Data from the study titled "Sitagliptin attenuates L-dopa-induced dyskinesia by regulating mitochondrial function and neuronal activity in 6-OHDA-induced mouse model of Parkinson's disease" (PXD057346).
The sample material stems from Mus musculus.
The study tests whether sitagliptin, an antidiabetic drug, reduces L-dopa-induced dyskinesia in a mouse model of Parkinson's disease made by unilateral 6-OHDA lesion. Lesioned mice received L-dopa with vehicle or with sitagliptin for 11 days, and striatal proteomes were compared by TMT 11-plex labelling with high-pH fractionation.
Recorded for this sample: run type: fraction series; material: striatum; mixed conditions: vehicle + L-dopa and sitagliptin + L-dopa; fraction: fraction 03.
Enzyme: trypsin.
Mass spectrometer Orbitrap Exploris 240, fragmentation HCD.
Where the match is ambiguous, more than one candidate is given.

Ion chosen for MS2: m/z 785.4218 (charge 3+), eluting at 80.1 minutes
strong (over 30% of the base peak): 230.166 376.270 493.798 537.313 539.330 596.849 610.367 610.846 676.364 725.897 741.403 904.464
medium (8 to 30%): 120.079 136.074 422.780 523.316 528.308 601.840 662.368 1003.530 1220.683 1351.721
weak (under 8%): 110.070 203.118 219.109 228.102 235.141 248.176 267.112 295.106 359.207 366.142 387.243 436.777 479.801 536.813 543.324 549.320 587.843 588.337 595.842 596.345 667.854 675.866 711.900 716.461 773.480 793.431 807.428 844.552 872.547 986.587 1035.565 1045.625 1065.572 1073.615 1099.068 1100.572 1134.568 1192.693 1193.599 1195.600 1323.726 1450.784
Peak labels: [(376.270, "y1 +K(tmt)"), (539.330, "y2 +Y"), (610.367, "y3 +A"), (741.403, "y4 +M"), (904.464, "y5 +Y"), (1003.530, "y6 +V"), (1134.568, "y7 +M"), (359.207, "b1 +(tmt)-E"), (716.461, "b2 +K(tmt)"), (773.480, "b3 +G"), (387.243, "b3²⁺"), (872.547, "b4 +V"), (436.777, "b4²⁺"), (986.587, "b5 +N"), (493.798, "b5²⁺"), (1073.615, "b6 +S"), (537.313, "b6²⁺"), (1220.683, "b7 +F"), (610.846, "b7²⁺"), (1351.721, "b8 +M"), (676.364, "b8²⁺"), (1450.784, "b9 +V"), (725.897, "b9²⁺"), (807.428, "b10²⁺ +Y"), (528.308, "b6-H2O²⁺"), (601.840, "b7-H2O²⁺"), (667.854, "b8-NH3²⁺"), (844.552, "a4"), (1045.625, "a6"), (1192.693, "a7"), (1323.726, "a8"), (267.112, "YM-CO internal"), (295.106, "YM internal"), (366.142, "SFM internal"), (120.079, "imm(F)"), (136.074, "imm(Y)"), (230.166, "whole tag")]
Proposed peptide: (tmt)-EK(tmt)GVNSFMVYMAYK(tmt)
Match confidence: 99%
Alternatives: nothing close
Mods: a TMT 6/10/11-plex tag on the N-terminus, a TMT 6/10/11-plex tag on K2 and a TMT 6/10/11-plex tag on K14
Monoisotopic mass: 2353.2783 Da
Mass error: -14.7 ppm
Cleavages seen: 13 of 13
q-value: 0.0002
Protein's organism: Mus musculus
Measured neutral mass: 2353.244 Da